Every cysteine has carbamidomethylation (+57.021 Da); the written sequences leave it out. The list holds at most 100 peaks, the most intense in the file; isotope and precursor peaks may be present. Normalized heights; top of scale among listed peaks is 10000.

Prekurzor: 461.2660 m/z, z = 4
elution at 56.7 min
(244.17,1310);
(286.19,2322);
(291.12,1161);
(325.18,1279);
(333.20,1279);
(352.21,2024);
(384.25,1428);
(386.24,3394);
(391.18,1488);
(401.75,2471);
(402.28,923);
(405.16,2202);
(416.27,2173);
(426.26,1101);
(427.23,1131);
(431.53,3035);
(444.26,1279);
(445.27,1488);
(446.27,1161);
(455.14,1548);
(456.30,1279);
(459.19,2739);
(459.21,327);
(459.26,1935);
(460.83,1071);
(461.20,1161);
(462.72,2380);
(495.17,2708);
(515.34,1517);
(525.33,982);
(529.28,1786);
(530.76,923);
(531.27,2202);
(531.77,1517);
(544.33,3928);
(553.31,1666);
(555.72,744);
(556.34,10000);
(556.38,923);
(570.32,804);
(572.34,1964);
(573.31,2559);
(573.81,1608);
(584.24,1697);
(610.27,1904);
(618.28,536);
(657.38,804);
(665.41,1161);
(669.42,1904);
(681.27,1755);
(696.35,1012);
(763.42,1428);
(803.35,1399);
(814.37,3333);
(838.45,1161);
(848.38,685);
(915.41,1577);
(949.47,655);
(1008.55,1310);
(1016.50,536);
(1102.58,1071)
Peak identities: 244.17 y2+ +PK | 386.24 y4+ +AA | 556.34 y6+ +GL | 669.42 y7+ +I | 529.28 y10++ +DCI | 444.26 b4+ | 657.38 b6+ +VN | 530.76 b9++ +KDC | 426.26 b4-H2O+ | 427.23 b4-NH3+
Peptide matches:
1) KAMLVNKDCIIGLAAPK, 99%
Chemical formula: C81H144N22O22S2; Theoretical neutral mass: 1841.0267 Da

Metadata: Sample species: Flavobacterium johnsoniae. Experimental condition: medium: CYE medium. Protease used: trypsin. These spectra were measured on timsTOF Pro.